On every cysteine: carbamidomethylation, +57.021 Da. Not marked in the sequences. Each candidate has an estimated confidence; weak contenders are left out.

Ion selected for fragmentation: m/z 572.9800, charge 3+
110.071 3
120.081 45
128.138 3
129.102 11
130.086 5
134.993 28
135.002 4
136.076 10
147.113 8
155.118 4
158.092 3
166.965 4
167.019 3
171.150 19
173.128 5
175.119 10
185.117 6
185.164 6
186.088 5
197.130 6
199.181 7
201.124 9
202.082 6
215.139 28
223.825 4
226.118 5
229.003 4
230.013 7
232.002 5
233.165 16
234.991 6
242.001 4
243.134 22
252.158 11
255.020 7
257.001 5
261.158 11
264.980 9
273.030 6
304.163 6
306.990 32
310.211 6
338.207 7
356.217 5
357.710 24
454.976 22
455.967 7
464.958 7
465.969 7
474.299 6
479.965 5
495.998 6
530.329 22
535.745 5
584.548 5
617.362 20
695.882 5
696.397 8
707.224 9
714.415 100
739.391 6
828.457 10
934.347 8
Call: ELLFLSNANPSLLER as its M+1 isotope (45%); else ELLFLSN(deam)ANPSLLER (45%)
The 1 Da shift has two readings: isotope or deamidation.
Taxon: Homo sapiens | Observed mass: 1715.918 Da (M+1 peak)
Fragment matches (top candidate): 175.119 (y1), 304.163 (y2), 530.329 (y4), 617.362 (y5), 714.415 (y6), 357.710 (y6²⁺), 828.457 (y7), 243.134 (b2), 356.217 (b3), 158.092 (y1-NH3), 696.397 (y6-H2O), 338.207 (b3-H2O), 215.139 (a2), 173.128 (internal-LS-CO), 186.088 (internal-NA), 201.124 (internal-LS), 202.082 (internal-SN), 233.165 (internal-LF-CO), 261.158 (internal-LF), 120.081 (immonium F)

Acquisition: The sample was taken from Homo sapiens. Cleaved with trypsin. Fragmentation technique: HCD.